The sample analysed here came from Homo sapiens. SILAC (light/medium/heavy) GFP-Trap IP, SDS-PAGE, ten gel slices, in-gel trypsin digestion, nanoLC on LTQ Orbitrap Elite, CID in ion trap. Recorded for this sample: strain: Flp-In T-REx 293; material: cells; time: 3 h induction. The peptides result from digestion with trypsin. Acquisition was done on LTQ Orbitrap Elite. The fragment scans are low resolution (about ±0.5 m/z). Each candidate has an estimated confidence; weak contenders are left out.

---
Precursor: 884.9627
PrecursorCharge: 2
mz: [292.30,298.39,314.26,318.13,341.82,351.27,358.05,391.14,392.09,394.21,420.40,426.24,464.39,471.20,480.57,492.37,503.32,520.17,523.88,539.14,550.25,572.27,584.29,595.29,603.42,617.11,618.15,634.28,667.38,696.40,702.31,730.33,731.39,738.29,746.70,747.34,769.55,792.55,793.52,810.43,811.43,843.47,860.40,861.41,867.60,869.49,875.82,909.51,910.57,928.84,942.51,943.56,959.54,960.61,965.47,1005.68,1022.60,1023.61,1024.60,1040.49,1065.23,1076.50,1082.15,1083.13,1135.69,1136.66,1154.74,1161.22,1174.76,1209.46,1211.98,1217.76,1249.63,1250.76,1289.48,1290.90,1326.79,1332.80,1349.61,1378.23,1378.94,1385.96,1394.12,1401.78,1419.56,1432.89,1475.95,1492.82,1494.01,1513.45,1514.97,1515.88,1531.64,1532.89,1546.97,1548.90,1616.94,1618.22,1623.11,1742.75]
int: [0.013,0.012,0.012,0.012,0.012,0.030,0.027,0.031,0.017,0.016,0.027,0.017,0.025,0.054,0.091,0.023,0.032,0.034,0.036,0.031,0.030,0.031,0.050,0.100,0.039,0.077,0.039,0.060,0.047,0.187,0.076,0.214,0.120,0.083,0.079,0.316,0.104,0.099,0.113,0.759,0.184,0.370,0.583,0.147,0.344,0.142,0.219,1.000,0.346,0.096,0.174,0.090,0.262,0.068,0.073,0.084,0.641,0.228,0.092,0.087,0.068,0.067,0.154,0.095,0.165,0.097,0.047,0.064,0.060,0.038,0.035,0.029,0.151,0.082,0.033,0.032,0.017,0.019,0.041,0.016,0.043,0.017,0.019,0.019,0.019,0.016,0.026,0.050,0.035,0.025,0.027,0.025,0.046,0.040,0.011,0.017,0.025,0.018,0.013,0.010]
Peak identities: 351.27: y3; 595.29: y5; 696.40: y6; 810.43: y7; 909.51: y8; 1022.60: y9; 1135.69: y10; 1249.63: y11; 1492.82: y13; 391.14: b3; 520.17: b4; 634.28: b5; 747.34: b6; 860.40: b7; 959.54: b8; 1174.76: b10; 1531.64: b13; 503.32: b4-NH3; 730.33: b6-NH3; 843.47: b7-NH3; 942.51: b8-NH3; 492.37: a4; 875.82: precursor-H2O++; 731.39: b6-NH3 M+1; 811.43: y7 M+1; 861.41: b7 M+1; 910.57: y8 M+1; 943.56: b8-NH3 M+1; 960.61: b8 M+1; 1023.61: y9 M+1; 1136.66: y10 M+1; 1250.76: y11 M+1; 1494.01: y13 M+1
Interpretation: YINENLIVNTDELGR[Label:13C(6)] (99%)
Elemental formula: C70[13C]6H123N21O27; Matched intensity: 68%; Bond coverage: 11 of 14; Source protein: T-complex protein 1 subunit alpha (TCP1, P17987); Position in protein: 131-145; Organism: Homo sapiens; Precursor neutral mass: 1767.911 Da; Residues whose order the peaks leave open: Y1-I2, D11-E12, G14-R15